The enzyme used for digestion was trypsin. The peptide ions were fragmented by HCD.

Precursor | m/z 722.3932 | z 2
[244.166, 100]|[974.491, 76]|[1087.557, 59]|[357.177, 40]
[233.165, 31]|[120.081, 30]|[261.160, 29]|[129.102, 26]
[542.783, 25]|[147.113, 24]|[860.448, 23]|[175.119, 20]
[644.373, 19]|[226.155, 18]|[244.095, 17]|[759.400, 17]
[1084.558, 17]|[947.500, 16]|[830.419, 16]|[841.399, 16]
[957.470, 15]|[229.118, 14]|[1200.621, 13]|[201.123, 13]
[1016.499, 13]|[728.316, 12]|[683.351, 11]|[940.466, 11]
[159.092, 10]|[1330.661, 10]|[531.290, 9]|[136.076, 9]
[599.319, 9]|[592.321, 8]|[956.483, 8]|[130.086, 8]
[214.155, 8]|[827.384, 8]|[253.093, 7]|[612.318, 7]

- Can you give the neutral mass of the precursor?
  1442.772 Da, where the mass equals 2 times (m/z − 1.00728).

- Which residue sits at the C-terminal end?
  That is lysine (K).

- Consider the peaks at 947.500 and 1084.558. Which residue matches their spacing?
  The step is 137.058; histidine (H) has residue mass 137.059 and matches it.

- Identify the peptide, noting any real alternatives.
  FLVHDAFWALPK
Estimated probability: 0.99

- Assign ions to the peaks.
  147.11 [y1]; 244.17 [y2]; 947.50 [y8]; 1084.56 [y9]; 542.78 [y9 2+]; 592.32 [y10 2+]; 261.16 [b2]; 612.32 [b5]; 683.35 [b6]; 830.42 [b7]; 1016.50 [b8]; 1200.62 [b10]; 129.10 [y1-H2O]; 130.09 [y1-NH3]; 226.16 [y2-H2O]; 233.17 [a2]; 253.09 [internal HD]; 120.08 [F immonium]; 159.09 [W immonium]

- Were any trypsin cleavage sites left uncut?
  Zero.

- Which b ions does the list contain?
  b2, b5, b6, b7, b8 and b10.

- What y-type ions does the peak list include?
  y1, y2, y8, y9 and y10.

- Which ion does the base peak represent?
  The ion observed at m/z 244.166 is y2. It represents the last 2 residues (PK), charge 1+.